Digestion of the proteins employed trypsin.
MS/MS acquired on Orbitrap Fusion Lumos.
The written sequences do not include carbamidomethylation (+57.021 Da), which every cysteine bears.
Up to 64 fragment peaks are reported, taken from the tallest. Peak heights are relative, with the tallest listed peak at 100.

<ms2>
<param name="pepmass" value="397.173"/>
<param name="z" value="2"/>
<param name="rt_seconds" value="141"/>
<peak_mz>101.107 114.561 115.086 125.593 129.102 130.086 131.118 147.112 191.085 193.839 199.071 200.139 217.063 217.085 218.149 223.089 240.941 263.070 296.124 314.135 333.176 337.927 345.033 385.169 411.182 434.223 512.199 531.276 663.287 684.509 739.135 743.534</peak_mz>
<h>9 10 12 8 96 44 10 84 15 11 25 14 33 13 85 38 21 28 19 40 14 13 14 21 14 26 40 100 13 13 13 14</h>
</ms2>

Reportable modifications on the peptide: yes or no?
Yes, list oxidation on M1.

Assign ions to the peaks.
Imm-K = 101.107, y1-H2O = 129.102, y1-NH3 = 130.086, y1 = 147.112, b2-CH4SO = 199.071, y2-H2O = 200.139, y2 = 218.149, b2 = 263.070, b3-CH4SO = 296.124, internal-DPT = 314.135, y3 = 333.176, internal-PTDA = 385.169, y4 = 434.223, b5-CH4SO = 512.199, y5 = 531.276

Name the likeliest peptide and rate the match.
M(ox)DPTDAK (very strong)